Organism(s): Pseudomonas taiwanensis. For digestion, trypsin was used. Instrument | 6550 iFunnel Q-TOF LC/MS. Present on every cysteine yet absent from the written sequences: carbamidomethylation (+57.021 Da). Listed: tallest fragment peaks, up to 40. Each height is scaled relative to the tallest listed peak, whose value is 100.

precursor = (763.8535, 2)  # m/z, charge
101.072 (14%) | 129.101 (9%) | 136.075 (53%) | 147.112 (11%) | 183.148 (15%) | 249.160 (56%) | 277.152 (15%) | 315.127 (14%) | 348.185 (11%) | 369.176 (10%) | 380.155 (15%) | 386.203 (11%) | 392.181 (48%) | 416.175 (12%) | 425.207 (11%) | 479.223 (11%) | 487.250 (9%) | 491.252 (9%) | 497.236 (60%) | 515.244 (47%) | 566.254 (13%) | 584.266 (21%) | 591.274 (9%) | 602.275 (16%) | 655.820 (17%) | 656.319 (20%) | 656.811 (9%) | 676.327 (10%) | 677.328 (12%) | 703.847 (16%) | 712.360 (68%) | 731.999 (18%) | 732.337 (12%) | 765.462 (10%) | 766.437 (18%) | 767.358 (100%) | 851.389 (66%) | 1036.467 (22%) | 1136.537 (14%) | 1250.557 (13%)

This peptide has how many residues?
13 residues.

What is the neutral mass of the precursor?
1525.692 Da, from (m/z − 1.00728) × 2.

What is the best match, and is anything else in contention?
YLDVGQPYQDNSK, probability 99%

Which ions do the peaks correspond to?
101.072 [imm. Q], 129.101 [y1-H2O], 136.075 [imm. Y], 147.112 [y1], 249.160 [a2], 277.152 [b2], 348.185 [y3], 392.181 [b3], 491.252 [b4], 591.274 [y5], 676.327 [b6], 851.389 [y7], 1036.467 [y9], 1250.557 [y11]